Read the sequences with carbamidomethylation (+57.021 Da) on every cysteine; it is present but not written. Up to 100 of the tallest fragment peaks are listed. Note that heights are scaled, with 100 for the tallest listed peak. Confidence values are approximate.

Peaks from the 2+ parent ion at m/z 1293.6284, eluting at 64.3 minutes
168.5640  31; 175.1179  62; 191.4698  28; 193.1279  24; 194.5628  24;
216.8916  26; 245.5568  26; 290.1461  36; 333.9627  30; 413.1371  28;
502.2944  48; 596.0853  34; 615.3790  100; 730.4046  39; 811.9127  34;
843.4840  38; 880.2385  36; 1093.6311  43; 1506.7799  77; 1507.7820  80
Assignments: y1 +R (175.1179), y2 +D (290.1461), y4 +LV (502.2944), y5 +I (615.3790), y6 +D (730.4046), y7 +L (843.4840), y9 +LH (1093.6311), y14-CH4SO (1506.7799), y14-CH4SO 13C (1507.7820)
Rank 1: TDEASGQTIISGM(+15.99)GELHLDILVDR [90%]
Modifications: oxidation on M13
Elemental formula: C108H180N30O41S
Mass error: -8.5 ppm
Share of listed intensity explained: 62%
Bonds covered: 7 of 23
Protein: Elongation factor G (fusA, A5FMY3)
Residues: 460-483
Organism: Flavobacterium johnsoniae

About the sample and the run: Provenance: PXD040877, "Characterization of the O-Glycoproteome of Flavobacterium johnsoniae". The biological material was derived from Flavobacterium johnsoniae UW101. Sample conditions: strain: UW101; material: soluble fraction; extract: SDS-PAGE gel bands, trypsin digest. Enzymatic digestion was performed using trypsin. Acquisition instrument: Orbitrap Fusion Lumos.